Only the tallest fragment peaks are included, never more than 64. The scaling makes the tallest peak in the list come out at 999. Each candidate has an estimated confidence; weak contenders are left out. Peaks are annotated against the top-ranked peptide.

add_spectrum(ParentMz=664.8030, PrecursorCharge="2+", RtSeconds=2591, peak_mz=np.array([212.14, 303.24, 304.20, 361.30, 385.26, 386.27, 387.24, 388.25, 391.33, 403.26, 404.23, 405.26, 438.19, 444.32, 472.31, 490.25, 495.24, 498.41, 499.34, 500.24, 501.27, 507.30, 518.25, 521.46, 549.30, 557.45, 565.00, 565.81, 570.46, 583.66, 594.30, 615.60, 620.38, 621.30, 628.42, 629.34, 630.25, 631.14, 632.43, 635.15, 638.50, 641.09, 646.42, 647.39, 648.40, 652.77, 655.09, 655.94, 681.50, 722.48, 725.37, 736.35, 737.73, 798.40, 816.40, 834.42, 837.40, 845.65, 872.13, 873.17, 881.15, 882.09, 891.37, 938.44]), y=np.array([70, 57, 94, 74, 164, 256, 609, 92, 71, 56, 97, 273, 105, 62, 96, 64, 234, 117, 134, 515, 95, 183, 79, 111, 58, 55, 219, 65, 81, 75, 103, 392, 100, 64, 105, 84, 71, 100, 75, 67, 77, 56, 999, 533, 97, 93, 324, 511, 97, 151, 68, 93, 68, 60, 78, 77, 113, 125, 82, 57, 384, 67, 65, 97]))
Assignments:
y3	438.19
y4	495.24
y5	594.30
y7	736.35
y8	837.40
y9	938.44
b4	391.33
b9	834.42
b10	891.37
b7-H2O	646.42
b9-H2O	816.40
p-H2O²⁺	655.94
b7-H2O M+1	647.39
Hits:
  STMATTAAVGC[+57.0215]MK, 0.99
Modified residues: carbamidomethylation on C11; Precursor error: -1.5 ppm; Neutral mass: 1327.591 Da; Order not shown by the fragments: S1-A4, C11-K13

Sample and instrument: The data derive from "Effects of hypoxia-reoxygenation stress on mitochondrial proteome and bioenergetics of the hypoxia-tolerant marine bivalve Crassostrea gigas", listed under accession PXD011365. The sample was prepared from Magallana gigas. Conditions of this sample: material: gill mitochondria; extract: phosphoprotein-enriched mitochondrial proteins. enzyme=trypsin. Fragmentation used: CID. The fragment scans are low resolution (about ±0.5 m/z).